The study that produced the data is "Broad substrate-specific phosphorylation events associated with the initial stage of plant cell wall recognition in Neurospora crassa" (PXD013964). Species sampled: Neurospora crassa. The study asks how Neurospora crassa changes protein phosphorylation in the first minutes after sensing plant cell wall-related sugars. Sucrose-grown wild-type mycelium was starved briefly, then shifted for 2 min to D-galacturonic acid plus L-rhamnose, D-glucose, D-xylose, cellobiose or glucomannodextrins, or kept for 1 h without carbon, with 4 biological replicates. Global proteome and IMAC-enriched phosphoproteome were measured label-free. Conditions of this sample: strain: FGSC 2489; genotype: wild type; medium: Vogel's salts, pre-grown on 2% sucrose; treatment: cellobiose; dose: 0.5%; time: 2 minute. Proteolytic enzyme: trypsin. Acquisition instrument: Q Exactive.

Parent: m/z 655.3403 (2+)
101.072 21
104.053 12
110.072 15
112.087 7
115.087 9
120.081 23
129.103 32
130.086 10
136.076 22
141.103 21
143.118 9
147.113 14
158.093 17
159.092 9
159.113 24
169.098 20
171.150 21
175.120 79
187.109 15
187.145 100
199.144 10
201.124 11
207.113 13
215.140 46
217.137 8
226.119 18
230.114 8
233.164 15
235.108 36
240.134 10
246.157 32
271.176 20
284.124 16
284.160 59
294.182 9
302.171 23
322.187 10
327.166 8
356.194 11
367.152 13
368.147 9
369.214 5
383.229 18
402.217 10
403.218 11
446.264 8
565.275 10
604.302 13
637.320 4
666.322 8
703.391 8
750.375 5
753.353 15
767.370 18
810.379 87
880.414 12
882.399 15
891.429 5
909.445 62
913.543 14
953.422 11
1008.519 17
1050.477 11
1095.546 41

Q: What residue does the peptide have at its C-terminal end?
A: R = arginine.

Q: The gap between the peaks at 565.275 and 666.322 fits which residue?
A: They sit 101.047 apart, and that matches threonine (T) (residue mass 101.048).

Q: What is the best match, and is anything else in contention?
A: TLSVVGSTMTSAR
Reliability: 99%

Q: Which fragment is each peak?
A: {"y1": 175.120, "y2": 246.157, "y5": 565.275, "y6": 666.322, "y7": 753.353, "y8": 810.379, "y9": 909.445, "y10": 1008.519, "y11": 1095.546, "b2": 215.140, "b3": 302.171, "y1-NH3": 158.093, "y9-H2O": 891.429, "b3-H2O": 284.160, "b4-H2O": 383.229, "a2": 187.145, "internal SV-CO": 159.113, "internal SV-H2O": 169.098, "internal VV-CO": 171.150, "internal SV": 187.109, "internal VV": 199.144, "internal LS": 201.124, "Imm-M": 104.053, "Imm-R-NH3": 112.087}

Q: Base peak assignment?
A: You are looking at a2 at m/z 187.145, which corresponds to the first 2 residues (TL), charge 1+, minus CO.